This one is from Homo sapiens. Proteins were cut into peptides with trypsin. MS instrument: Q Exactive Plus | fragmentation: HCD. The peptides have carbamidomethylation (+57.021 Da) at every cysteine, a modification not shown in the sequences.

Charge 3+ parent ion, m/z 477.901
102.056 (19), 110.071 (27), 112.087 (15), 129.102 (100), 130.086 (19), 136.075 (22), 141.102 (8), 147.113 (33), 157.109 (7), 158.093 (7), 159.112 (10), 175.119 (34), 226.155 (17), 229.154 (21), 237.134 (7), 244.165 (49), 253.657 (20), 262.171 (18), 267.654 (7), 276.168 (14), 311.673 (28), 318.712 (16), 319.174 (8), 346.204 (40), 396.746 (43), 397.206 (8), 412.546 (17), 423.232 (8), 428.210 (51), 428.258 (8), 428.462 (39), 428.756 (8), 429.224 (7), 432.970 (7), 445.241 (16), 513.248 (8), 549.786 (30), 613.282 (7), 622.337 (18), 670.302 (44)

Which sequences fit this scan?
1. KKPS(+79.97)GALGSESYK (prob. 0.99)

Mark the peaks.
102.056 = imm E | 129.102 = b2++ | 130.086 = y1-NH3 | 136.075 = imm Y | 147.113 = y1 | 276.168 = b6-H3PO4++ | 397.206 = y3 | 445.241 = precursor-H3PO4+++ | 613.282 = y5 | 670.302 = y6